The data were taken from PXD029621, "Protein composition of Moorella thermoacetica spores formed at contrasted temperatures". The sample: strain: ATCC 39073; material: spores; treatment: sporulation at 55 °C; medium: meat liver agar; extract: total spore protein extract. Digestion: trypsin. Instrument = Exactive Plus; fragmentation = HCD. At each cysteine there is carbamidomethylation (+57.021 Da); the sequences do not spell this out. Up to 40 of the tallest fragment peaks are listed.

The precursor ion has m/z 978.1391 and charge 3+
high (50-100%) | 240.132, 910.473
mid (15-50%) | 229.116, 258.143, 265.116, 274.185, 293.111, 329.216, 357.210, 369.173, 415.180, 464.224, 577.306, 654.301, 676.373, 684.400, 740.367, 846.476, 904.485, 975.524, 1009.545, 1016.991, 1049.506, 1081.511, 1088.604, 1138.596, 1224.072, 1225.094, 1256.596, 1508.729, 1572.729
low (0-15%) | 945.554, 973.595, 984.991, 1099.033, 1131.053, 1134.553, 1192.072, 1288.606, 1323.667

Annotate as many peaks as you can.
464.224 -> y4+ | 577.306 -> y5+ | 740.367 -> y6+ | 910.473 -> y8+ | 1009.545 -> y9+ | 1138.596 -> y10+ | 1572.729 -> y14+ | 1016.991 -> y18++ | 1081.511 -> y19++ | 1131.053 -> y20++ | 1224.072 -> y22++ | 1288.606 -> y23++ | 258.143 -> b3+ | 357.210 -> b4+ | 676.373 -> y6-CH4SO+ | 846.476 -> y8-CH4SO+ | 1508.729 -> y14-CH4SO+ | 984.991 -> y18-CH4SO++ | 1049.506 -> y19-CH4SO++ | 1192.072 -> y22-CH4SO++ | 1256.596 -> y23-CH4SO++ | 240.132 -> b3-H2O+ | 654.301 -> b7-H2O+ | 329.216 -> a4+ | 229.116 -> int. VE | 415.180 -> int. VEDA

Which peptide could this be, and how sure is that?
* GTVVEDAVEANFKGETM(+15.99)EVGLYLAM(+15.99)AR (prob. 0.99)

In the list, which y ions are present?
y4, y5, y6, y8, y9, y10, y14, y18, y19, y20, y22 and y23.

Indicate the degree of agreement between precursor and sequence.
The computed m/z is 978.1404; the error is therefore -1.3 ppm.